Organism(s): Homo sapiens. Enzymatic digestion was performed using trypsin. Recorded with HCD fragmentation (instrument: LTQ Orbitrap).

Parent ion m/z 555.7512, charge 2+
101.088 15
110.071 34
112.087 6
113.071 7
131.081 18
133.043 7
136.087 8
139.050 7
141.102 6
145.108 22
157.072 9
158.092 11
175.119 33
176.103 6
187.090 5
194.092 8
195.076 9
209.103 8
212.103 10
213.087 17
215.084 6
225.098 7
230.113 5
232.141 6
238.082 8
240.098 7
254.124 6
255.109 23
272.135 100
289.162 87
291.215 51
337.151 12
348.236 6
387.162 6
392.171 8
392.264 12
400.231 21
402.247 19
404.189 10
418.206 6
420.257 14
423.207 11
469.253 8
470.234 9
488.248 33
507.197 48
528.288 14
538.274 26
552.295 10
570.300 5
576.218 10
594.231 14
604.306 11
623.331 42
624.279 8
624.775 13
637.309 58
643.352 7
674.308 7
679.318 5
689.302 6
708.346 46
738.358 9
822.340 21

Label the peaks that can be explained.
mz,ion
112.087,Imm-R-NH3
133.043,Imm-C(cam)
145.108,tag ion
158.092,y1-NH3+
175.119,y1+
232.141,b1+
272.135,y2-NH3+
289.162,y2+
387.162,y3-NH3+
392.171,b2+
404.189,y3+
507.197,b3+
576.218,b4-H2O+
594.231,b4+
604.306,y5+
689.302,b5-H2O+
822.340,b6+

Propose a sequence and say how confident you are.
(+144.10)-SC(+57.02)DSLN(+0.98)NR
Est. probability: 0.99

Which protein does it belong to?
Thrombospondin-1 (THBS1, P07996), residues 405 to 412.

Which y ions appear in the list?
y1, y2, y3 and y5.

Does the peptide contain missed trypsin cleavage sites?
Missed cleavages: none.

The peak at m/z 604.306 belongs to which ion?
Ion y5+ is the peak at m/z 604.306: the last 5 residues (SLNNR), charge 1+.